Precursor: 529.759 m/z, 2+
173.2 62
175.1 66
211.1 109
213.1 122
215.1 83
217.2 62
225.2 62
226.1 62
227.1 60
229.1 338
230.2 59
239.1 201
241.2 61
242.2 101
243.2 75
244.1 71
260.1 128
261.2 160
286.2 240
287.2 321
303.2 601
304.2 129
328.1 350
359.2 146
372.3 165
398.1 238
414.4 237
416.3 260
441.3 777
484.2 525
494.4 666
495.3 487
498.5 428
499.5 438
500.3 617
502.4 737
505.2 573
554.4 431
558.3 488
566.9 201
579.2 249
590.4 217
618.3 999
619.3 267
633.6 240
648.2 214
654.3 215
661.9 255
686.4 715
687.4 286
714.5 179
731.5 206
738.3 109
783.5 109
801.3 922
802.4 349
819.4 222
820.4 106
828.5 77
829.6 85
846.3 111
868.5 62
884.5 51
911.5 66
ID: DPDLISDQR
Confidence: high
Modifications: none; Elemental formula: C43H71N13O18; Bonds covered: 6 of 8; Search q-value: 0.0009; Precursor neutral mass: 1057.503 Da
Assigned peaks: 175.1 [y(1)+ +R]; 303.2 [y(2)+ +Q]; 505.2 [y(4)+ +SD]; 618.3 [y(5)+ +I]; 731.5 [y(6)+ +L]; 846.3 [y(7)+ +D]; 213.1 [b(2)+ +DP]; 328.1 [b(3)+ +D]; 441.3 [b(4)+ +L]; 554.4 [b(5)+ +I]; 884.5 [b(8)+ +SDQ]; 286.2 [y(2)-NH3+]; 828.5 [y(7)-H2O+]; 738.3 [b(7)-H2O+]; 619.3 [y(5)+ isotope]

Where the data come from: The sample analysed here came from Arabidopsis thaliana. The proteins underwent trypsin digestion. Acquisition instrument: LTQ Orbitrap Velos. Fragment masses are of low resolution, good to about 0.5 m/z.